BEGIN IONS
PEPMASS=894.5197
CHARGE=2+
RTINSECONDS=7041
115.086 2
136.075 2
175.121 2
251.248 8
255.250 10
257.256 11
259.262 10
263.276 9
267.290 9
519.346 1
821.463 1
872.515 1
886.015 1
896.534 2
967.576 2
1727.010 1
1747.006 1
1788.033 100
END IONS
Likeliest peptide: (+304.21)-TIAYLTPLPQPNR, 0.85
Mods: a TMTpro tag on the N-terminus; Elemental formula: C76[13C]7H135N19[15N]2O22; Theoretical neutral mass: 1787.0266 Da; Matched intensity: 63%; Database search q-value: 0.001; Precursor neutral mass: 1787.025 Da; Peptide ends: one end was not made by the enzyme; Residues whose order the peaks leave open: T1-I2, A3-T6, P7-N12
Matched peaks: 1788.033 (p) | 136.075 (immonium Y) | 967.576 (b6) | 175.121 (y1) | 821.463 (y7) | 886.015 (p-NH3^2) | 519.346 (b2)

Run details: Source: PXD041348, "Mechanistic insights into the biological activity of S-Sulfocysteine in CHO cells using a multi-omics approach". The material is from Cricetulus griseus. Sample details: run type: fraction series; strain: CHO-K1 GS; material: cells; extract: tryptic peptides, high pH reversed-phase fraction; fraction: fraction 4. Protease for the digest: trypsin. What were the spectra measured on? timsTOF Pro.